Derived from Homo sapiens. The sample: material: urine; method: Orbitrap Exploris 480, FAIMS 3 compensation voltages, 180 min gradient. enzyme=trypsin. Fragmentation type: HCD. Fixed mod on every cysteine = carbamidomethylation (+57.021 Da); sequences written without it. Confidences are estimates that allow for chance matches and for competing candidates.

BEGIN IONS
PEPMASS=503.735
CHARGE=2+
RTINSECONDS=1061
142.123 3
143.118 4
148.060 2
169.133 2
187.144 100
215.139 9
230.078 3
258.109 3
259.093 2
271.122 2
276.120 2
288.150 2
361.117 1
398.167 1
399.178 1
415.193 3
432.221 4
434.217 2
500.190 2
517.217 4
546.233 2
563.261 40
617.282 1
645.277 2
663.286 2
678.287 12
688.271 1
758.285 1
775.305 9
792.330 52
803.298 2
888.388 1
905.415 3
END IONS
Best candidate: TLNDMRQE (99%)
Calculated mass: 1005.4549 Da; Bonds covered: 7 of 7; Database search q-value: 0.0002; Protein: Keratin, type I cytoskeletal 9 (KRT9, P35527); Precursor neutral mass: 1005.455 Da; Peptide ends: one end was not made by the enzyme; Residues whose order the peaks leave open: none
Fragment annotation:
y1	148.060
y2	276.120
y3	432.221
y4	563.261
y5	678.287
y6	792.330
y7	905.415
b2	215.139
y2-H2O	258.109
y2-NH3	259.093
y3-NH3	415.193
y4-NH3	546.233
y6-NH3	775.305
y7-NH3	888.388
a2	187.144
ND internal	230.078
MR internal	288.150
NDM internal	361.117
NDMR internal	517.217